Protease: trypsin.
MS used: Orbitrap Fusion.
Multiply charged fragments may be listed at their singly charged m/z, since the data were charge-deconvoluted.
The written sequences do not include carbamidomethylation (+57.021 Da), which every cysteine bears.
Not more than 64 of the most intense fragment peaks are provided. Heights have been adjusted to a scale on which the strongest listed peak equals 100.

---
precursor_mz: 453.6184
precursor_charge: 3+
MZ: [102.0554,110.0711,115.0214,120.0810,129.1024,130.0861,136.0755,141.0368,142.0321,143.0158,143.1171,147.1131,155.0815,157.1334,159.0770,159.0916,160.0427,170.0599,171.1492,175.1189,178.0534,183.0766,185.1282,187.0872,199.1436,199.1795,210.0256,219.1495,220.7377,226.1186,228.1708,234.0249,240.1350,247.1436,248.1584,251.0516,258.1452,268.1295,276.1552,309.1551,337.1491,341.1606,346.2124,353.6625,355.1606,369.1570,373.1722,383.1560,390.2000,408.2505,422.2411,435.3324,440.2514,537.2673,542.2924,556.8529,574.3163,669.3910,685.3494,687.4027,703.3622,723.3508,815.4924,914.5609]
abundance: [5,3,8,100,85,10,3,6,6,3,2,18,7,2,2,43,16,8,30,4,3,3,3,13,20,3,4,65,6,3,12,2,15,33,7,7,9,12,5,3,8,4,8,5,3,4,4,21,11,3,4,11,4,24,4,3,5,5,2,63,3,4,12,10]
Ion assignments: {"147.11": "y1", "248.16": "y2", "687.40": "y7", "815.49": "y8", "408.25": "y8++", "914.56": "y9", "556.85": "y11++", "247.14": "b2", "346.21": "b3", "129.10": "y1-H2O", "130.09": "y1-NH3", "669.39": "y7-H2O", "219.15": "a2", "155.08": "internal-PG", "171.15": "internal-VV-CO", "199.14": "internal-VV", "226.12": "internal-PGA", "228.17": "internal-VK", "440.25": "internal-PGATL", "120.08": "imm F"}
Ranking:
- VFVVVKPGATLTK [confident]
Theoretical neutral mass: 1357.8333 Da; Precursor error: +0.0 ppm; Intensity explained: 61%; Bond coverage: 7 of 12; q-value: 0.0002; Observed mass: 1357.833 Da